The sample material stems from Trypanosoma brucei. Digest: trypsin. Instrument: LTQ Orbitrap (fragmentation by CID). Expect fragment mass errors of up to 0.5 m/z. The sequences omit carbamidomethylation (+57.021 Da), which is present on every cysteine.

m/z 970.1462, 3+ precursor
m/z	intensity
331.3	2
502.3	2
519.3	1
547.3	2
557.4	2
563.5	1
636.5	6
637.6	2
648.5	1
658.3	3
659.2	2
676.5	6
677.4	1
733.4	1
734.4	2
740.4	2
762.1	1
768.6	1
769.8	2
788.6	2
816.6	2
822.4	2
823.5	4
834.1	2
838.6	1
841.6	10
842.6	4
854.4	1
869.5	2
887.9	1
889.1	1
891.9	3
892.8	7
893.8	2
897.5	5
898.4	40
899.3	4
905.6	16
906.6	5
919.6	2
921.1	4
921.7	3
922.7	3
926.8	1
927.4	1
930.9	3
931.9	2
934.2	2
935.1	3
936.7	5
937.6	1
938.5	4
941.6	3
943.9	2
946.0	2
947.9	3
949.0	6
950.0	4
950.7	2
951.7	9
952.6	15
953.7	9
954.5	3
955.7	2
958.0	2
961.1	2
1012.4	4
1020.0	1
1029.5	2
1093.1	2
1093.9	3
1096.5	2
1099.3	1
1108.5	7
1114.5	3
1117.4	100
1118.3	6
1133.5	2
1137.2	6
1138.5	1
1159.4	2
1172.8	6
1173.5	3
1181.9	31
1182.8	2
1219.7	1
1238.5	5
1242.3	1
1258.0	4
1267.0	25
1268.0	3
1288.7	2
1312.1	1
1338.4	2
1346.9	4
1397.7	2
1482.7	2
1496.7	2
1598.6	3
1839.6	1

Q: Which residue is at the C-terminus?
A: R (arginine).

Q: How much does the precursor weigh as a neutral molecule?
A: The calculation (m/z − 1.00728) × 3 returns 2907.417 Da.

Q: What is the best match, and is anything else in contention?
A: TDCGLEPLVEGAKGEQMTAGLDGYIKR - 99%

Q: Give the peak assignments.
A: {"636.5": "y5+", "869.5": "y16++", "1117.4": "y21++", "1181.9": "y22++", "1267.0": "y24++", "1346.9": "y25++", "676.5": "b6+", "1114.5": "b10+", "1137.2": "b22++", "734.4": "y6-NH3+", "658.3": "b6-H2O+", "1096.5": "b10-H2O+", "898.4": "y17++ or y25+++", "637.6": "y5+ M+1", "677.4": "b6+ M+1"}

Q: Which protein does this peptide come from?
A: Fructose-bisphosphate aldolase, glycosomal (ALD, P07752), residues 118 to 144.

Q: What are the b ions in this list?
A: b6, b10 and b22.